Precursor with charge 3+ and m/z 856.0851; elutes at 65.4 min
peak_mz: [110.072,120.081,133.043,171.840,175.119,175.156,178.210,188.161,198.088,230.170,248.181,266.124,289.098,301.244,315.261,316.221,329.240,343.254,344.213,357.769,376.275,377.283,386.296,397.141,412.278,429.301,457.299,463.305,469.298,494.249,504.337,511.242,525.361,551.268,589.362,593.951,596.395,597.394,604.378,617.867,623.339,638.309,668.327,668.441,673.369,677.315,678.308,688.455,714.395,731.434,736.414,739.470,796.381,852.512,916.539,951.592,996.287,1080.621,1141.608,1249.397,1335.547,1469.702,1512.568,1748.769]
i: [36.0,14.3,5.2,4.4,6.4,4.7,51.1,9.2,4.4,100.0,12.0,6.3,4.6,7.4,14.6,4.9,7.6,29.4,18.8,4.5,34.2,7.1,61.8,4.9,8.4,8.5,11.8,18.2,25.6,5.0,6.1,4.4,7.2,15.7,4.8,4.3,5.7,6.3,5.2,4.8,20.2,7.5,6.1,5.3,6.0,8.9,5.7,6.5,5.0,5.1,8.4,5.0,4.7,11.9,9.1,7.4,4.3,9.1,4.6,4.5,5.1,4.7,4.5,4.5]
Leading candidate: [TMT6plex]-LC[Trioxidation]GSGFQSIVSGC[Carbamidomethyl]QEIC[Carbamidomethyl]SK[TMT6plex], about even
Ions assigned: imm(F) at 120.081; imm(C(cam)) at 133.043; tag ion at 230.170; a1+ at 315.261; b1+ at 343.254; y1+ at 376.275; y2+ at 463.305; b2+ at 494.249; b3+ at 551.268; y3+ at 623.339; b4+ at 638.309; b5-H2O+ at 677.315; y4+ at 736.414

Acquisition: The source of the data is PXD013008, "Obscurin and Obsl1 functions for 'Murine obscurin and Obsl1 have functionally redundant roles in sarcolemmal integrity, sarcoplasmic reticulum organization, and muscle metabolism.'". The analysed material came from Mus musculus. Sample conditions: run type: fraction series; material: soleus muscle. Digestion enzyme: trypsin. Instrument: LTQ Orbitrap Elite, HCD.